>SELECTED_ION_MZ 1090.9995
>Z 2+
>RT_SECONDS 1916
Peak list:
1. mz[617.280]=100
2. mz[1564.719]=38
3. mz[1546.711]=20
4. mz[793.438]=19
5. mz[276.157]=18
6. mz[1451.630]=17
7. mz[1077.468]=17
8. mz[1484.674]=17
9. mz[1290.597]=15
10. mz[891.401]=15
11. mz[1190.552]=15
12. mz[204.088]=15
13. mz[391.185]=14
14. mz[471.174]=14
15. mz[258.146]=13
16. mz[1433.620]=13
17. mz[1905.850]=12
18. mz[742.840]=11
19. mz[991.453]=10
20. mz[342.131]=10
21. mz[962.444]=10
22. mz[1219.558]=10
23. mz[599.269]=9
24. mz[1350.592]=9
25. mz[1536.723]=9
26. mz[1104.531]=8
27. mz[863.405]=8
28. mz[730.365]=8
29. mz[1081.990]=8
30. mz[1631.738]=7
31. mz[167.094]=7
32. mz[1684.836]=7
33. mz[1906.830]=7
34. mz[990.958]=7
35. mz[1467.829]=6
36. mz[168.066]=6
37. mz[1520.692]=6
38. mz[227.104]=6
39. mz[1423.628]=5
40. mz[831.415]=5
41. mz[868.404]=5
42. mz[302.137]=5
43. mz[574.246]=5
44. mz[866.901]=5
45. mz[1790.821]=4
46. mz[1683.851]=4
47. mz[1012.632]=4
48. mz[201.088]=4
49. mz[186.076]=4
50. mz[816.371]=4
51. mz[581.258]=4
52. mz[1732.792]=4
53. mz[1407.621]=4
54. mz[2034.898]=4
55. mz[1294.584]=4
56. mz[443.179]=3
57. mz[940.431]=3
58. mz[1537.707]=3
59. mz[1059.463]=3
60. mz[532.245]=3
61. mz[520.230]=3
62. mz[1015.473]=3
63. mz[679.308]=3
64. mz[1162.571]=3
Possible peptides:
1. AETFTFH[+57.0215]ADIC[+57.0215]TLPEDEK (prob. 0.90)
PTMs: carbamidomethylation on H7 and carbamidomethylation on C11 | Elemental formula: C95H141N23O34S | Precursor mass error: +5.2 ppm | Intensity explained: 81% | Bond coverage: 16 of 17 | Protein's organism: Equus caballus
Fragment assignments:
- 201.088: b2
- 227.104: int. PE
- 258.146: y2-H2O
- 276.157: y2
- 302.137: b3
- 342.131: int. PED
- 391.185: y3
- 471.174: int. PEDE
- 520.230: y4
- 532.245: b5-H2O
- 599.269: y5-H2O
- 617.280: y5
- 679.308: b6-H2O
- 730.365: y6
- 742.840: y12 2+
- 816.371: y13 2+
- 831.415: y7
- 863.405: a7
- 866.901: y14 2+
- 891.401: b7
- 940.431: y15 2+
- 962.444: b8
- 990.958: y16 2+
- 991.453: y8
- 1059.463: b9-H2O
- 1077.468: b9
- 1081.990: precursor-H2O 2+
- 1104.531: y9
- 1190.552: b10
- 1219.558: y10
- 1290.597: y11
- 1350.592: b11
- 1433.620: b12-H2O
- 1451.630: b12
- 1484.674: y12
- 1536.723: a13
- 1546.711: b13-H2O
- 1564.719: b13
- 1631.738: y13
- 1732.792: y14
- 1790.821: b15
- 1905.850: b16
- 2034.898: b17

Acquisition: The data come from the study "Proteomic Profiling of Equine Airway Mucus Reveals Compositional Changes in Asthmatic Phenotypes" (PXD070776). The sample analysed here came from Equus caballus. Recorded for this sample: material: airway mucus from bronchoalveolar lavage fluid; extract: Alcian Blue precipitated mucus pellet, FASP tryptic digest. Proteolysis was carried out with trypsin. Instrument: Q Exactive HF (fragmentation by HCD).